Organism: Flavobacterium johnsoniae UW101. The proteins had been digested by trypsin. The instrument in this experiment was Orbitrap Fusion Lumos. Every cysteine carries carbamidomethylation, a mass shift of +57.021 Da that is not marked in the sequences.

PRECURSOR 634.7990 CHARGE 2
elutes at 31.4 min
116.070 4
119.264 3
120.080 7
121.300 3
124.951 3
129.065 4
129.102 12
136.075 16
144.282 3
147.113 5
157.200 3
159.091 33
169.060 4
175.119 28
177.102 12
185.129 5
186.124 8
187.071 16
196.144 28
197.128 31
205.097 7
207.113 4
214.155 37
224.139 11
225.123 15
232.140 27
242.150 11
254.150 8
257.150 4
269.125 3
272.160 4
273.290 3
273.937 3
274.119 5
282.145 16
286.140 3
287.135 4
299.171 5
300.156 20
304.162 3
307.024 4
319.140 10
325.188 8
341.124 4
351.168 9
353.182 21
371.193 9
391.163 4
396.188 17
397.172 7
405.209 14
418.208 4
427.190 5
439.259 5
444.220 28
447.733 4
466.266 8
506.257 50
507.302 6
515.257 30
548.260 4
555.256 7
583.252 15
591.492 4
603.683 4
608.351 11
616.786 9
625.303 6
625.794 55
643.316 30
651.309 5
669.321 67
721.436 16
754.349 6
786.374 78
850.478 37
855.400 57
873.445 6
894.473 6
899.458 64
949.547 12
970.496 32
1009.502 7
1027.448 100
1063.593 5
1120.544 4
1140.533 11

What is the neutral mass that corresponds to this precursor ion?
That works out to 1267.583 Da: (m/z − 1.00728) × 2.

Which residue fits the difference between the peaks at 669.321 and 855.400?
Here the gap is 186.079, a match for tryptophan (W) with its residue mass of 186.079.

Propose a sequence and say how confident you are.
1. QLGDWYTTER [0.99]

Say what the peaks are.
136.075 imm Y
159.091 imm W
175.119 y1
214.155 a2
224.139 b2-H2O
225.123 b2-NH3
242.150 b2
282.145 b3-NH3
286.140 internal LGD
287.135 y2-NH3
299.171 b3
304.162 y2
396.188 b4-H2O
397.172 b4-NH3
405.209 y3
506.257 y4
583.252 b5-NH3
625.794 precursor-H2O^2
651.309 y5-H2O
669.321 y5
855.400 y6
1027.448 y8
1140.533 y9
Probable co-eluting peptide: GFNVEITGFKR, charge 2, m/z 634.34; its peaks: b2 205.097, b3 319.140, b4 418.208, y4 507.302, y5 608.351, y6 721.436, y7 850.478, y8 949.547, y9 1063.593